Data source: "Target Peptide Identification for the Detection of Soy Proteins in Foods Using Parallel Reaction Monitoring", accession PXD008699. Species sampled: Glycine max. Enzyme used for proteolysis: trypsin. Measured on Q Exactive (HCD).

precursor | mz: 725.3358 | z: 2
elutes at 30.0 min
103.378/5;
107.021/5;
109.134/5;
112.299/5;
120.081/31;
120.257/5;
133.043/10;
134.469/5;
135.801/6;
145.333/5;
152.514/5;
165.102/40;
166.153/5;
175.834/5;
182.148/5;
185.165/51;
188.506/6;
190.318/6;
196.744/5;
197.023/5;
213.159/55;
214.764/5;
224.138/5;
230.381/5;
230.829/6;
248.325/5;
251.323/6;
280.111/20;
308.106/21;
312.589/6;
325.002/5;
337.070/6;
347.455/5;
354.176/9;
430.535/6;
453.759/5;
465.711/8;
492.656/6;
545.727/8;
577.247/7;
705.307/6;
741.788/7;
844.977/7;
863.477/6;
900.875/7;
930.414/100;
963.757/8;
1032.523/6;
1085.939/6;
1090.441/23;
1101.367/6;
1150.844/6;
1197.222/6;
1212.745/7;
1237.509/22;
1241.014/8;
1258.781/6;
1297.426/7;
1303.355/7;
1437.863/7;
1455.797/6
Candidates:
  LVFC[+57.0215]PQQAEDDK | strong
Chemical formula: C62H96N16O22S | Explained intensity: 54% | Bonds covered: 5 of 11 | Precursor neutral mass: 1448.657 Da | Order not shown by the fragments: L1-V2, P5-Q6, A8-K12
Peaks accounted for: 577.247 [y5], 705.307 [y6], 930.414 [y8], 465.711 [y8²⁺], 1090.441 [y9], 545.727 [y9²⁺], 1237.509 [y10], 213.159 [b2], 185.165 [a2], 280.111 [internal FC[+57.0215]-CO], 308.106 [internal FC[+57.0215]], 354.176 [internal PQQ], 120.081 [Imm-F], 133.043 [Imm-C(cam)]